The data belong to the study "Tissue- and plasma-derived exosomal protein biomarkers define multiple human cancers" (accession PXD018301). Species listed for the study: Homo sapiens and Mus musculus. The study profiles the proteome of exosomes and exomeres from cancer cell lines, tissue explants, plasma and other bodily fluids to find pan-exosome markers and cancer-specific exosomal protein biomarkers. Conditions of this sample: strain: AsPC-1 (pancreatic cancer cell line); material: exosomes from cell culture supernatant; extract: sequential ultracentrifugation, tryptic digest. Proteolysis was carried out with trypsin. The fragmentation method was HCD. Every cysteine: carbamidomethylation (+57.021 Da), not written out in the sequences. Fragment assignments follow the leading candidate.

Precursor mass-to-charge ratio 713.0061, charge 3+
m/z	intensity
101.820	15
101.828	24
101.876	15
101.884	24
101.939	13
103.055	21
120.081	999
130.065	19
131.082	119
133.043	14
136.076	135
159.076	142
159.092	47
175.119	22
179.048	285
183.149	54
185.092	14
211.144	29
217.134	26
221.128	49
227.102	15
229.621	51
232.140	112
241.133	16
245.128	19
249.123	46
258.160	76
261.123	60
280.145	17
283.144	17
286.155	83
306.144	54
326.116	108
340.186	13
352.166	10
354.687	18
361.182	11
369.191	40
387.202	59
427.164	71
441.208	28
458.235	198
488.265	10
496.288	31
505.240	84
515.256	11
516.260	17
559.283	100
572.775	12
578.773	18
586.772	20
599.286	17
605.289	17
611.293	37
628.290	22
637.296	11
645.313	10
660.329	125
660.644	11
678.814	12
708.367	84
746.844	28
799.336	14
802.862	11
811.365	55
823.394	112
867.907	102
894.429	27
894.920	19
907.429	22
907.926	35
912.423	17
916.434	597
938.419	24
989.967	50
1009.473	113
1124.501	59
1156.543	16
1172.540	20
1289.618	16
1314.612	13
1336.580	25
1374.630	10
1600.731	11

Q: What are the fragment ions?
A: {"175.12": "y1 +R", "232.14": "y2 +G", "361.18": "y3 +E", "458.24": "y4 +P", "229.62": "y4++", "559.28": "y5 +T", "280.15": "y5++", "660.33": "y6 +T", "823.39": "y7 +Y", "938.42": "y8 +D", "1124.50": "y9 +W", "1336.58": "y11 +PD", "746.84": "y12++ +R", "811.37": "y13++ +E", "867.91": "y14++ +L", "916.43": "y15++ +P", "611.29": "y15+++", "989.97": "y16++ +F", "159.08": "b2 +SA", "306.14": "b3 +F", "1314.61": "b11", "441.21": "y4-NH3", "907.43": "y15-H2O++", "907.93": "y15-NH3++", "131.08": "a2", "183.15": "internal-PL-CO", "211.14": "internal-PL", "217.13": "internal-FP-CO", "227.10": "internal-PE", "245.13": "internal-FP", "340.19": "internal-PLE", "496.29": "internal-PLER", "708.37": "internal-PLERPD", "120.08": "F immonium", "136.08": "Y immonium", "159.09": "W immonium"}

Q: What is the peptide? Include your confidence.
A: SAFPLERPDWDYTTPEGR, near certain